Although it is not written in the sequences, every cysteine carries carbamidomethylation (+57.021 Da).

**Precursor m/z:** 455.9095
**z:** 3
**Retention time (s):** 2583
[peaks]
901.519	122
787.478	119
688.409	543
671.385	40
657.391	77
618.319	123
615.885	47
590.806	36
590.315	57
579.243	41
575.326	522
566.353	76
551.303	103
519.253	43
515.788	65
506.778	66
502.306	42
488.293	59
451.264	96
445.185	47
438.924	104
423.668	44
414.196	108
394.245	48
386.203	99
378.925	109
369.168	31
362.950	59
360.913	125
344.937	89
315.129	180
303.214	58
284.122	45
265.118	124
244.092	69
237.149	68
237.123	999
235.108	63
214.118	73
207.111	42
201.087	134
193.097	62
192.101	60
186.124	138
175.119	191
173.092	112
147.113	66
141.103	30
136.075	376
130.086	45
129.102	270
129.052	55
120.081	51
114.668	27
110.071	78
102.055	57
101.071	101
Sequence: TYAENVISNAKR (confident)
Monoisotopic mass: 1364.7048 Da
Cleavages seen: 9 of 11
Species: Bacillus atrophaeus
Precursor neutral mass: 1364.707 Da
Order taken from the database: T1-Y2, N9-A10
Ion assignments:
imm. E: 102.055
imm. Y: 136.075
AE-CO internal: 173.092
y1: 175.119
NV-CO internal: 186.124
AE internal: 201.087
YA-CO internal: 207.111
NV internal: 214.118
YA internal: 235.108
a2: 237.123
EN internal: 244.092
b2: 265.118
y2: 303.214
AEN internal: 315.129
ISNA internal: 386.203
y7(2+): 394.245
AENV internal: 414.196
y8(2+): 451.264
y4: 488.293
y9-H2O(2+): 506.778
y9(2+): 515.788
y10(2+): 551.303
y5: 575.326
b5: 579.243
y6-NH3: 671.385
y6: 688.409
y7: 787.478
y8: 901.519

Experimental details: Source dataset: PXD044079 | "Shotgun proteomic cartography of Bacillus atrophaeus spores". The sample comes from Bacillus atrophaeus ATCC 9372. The sample: strain: ATCC 9372; material: spores; extract: SDS-PAGE single band, trypsin digest. The enzyme used for digestion was trypsin. Run on Q Exactive HF.